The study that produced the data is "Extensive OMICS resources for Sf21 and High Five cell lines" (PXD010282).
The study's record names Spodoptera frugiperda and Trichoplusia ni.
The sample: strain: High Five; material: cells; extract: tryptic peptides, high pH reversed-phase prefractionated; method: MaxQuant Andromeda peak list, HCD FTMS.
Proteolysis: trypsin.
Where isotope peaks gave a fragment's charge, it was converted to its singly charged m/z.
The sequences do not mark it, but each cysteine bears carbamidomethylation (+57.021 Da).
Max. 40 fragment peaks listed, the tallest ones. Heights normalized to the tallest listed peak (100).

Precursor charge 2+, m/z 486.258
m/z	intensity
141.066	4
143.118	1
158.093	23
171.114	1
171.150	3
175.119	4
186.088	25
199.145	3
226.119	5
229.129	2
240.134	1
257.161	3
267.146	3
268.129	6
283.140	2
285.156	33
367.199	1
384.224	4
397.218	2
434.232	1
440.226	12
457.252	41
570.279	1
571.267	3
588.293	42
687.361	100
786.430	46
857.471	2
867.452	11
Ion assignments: {"175.119": "y1", "457.252": "y4", "229.129": "y4 2+", "588.293": "y5", "687.361": "y6", "786.430": "y7", "857.471": "y8", "186.088": "b2", "285.156": "b3", "384.224": "b4", "440.226": "y4-NH3", "571.267": "y5-NH3", "267.146": "b3-H2O", "268.129": "b3-NH3", "367.199": "b4-NH3", "158.093": "a2", "257.161": "a3", "143.118": "int. AV-CO", "171.114": "int. AV", "171.150": "int. VV-CO", "199.145": "int. VV", "283.140": "int. PGQ"}
Best match: NAVVMPGQR [99%]
Explained intensity: 93%; Backbone bonds with an ion: 6 of 8; Protein: Equilibrative nucleoside transporter 1-like isoform X1 (LOC113494769, A0A7E5VL69); Protein positions: 20-28; Species: Trichoplusia ni